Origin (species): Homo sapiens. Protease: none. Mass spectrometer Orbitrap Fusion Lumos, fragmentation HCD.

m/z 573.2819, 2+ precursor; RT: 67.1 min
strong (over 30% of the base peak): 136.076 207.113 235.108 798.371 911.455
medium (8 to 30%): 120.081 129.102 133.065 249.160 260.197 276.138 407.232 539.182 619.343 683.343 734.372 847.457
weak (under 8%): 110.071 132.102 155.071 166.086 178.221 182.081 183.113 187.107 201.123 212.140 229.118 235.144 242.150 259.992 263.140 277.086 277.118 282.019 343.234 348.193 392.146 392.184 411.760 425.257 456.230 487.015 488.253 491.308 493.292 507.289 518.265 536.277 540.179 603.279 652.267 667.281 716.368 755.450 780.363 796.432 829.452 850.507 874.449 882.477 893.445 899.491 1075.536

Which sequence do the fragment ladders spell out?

Precursor m/z 573.2819, charge 2+, neutral mass 1144.549 Da.

Here is the y series, read from the C-terminus and starting from water plus a proton (19.018):
y1 132.102: +113.084 = L/I
y2 260.197: +128.095 = K
y3 407.232: +147.035 = M(+15.99)
y4 536.277: +129.045 = E
y5 683.343: +147.066 = F
y6 798.371: +115.028 = D
y7 911.455: +113.084 = L/I
From the last y ion up to MH+: 234.10 = perhaps A + Y, or F + S, or H + P (order unknown)

Reading the b ions from the N-terminus, with a proton (1.007) as the start:
b2 235.108: +234.101 = perhaps A + Y, or F + S, or H + P (order unknown)
b3 348.193: +113.085 = L/I

The steps fix [234.101]LDFEM(ox)KL, where a mass stands for residues that they leave open. L stands for leucine or isoleucine, which have the same mass.

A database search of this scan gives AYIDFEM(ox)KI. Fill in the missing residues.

234.101 = AY (calculated 234.100)
Whole peptide: calculated 1144.547 Da, measured 1144.549.

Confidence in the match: 0.99
What each peak is: {"a(2)": 207.11, "Imm-Y": 136.08, "b(2)": 235.11, "y(7)": 911.46, "y(6)": 798.37, "y(6)-CH4SO": 734.37, "y(5)": 683.34, "y(7)-CH4SO": 847.46, "y(2)": 260.20, "y(3)": 407.23, "int. M(ox)K": 276.14, "Imm-F": 120.08, "int. DFEM(ox)": 539.18, "y(5)-CH4SO": 619.34, "y(4)": 536.28, "y(6)-H2O": 780.36, "int. DFE": 392.15, "int. ID": 229.12, "int. ID-CO": 201.12, "y(3)-CH4SO": 343.23, "int. EM(ox)": 277.09, "y(7)-H2O": 893.45, "y(1)": 132.10, "y(7)++": 456.23, "int. FE": 277.12, "y(4)-H2O": 518.27, "b(3)": 348.19, "int. YID": 392.18}